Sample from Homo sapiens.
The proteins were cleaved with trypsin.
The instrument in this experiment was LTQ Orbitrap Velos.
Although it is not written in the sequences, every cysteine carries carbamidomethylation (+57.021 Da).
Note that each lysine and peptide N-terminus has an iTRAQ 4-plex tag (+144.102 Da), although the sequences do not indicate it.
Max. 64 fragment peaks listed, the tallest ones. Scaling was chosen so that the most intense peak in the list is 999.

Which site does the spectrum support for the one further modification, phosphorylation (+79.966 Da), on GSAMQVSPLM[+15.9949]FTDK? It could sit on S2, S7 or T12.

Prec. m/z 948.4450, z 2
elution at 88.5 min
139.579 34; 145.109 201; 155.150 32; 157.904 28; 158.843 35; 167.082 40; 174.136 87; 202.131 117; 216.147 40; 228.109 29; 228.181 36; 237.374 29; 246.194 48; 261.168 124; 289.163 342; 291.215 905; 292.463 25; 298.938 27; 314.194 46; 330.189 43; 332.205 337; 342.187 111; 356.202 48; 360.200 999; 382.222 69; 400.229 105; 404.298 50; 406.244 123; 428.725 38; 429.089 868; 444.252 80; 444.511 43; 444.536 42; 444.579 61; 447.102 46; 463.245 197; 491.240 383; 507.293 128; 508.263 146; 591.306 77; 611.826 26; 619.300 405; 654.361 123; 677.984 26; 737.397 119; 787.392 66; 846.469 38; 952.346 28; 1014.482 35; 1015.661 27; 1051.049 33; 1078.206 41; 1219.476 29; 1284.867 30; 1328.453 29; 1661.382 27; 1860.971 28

The site that agrees with b3 at 360.200, b4 at 491.240 and b5 at 619.300 is S7 and not S2. Judged by y3 at 507.293 and y4 at 654.361, the fit is to S7 and not to T12. site: S7 | peptide: GSAMQVS[+79.9663]PLM[+15.9949]FTDK.

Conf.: confident, 99%
Fragment assignments: 145.11 -> tag ion, 174.14 -> a1, 202.13 -> b1, 261.17 -> a2, 289.16 -> b2, 291.22 -> y1, 332.21 -> a3, 342.19 -> b3-H2O, 360.20 -> b3, 406.24 -> y2, 463.25 -> a4, 491.24 -> b4, 507.29 -> y3, 591.31 -> a5, 619.30 -> b5, 654.36 -> y4, 737.40 -> y5-CH4SO, 787.39 -> b7-H3PO4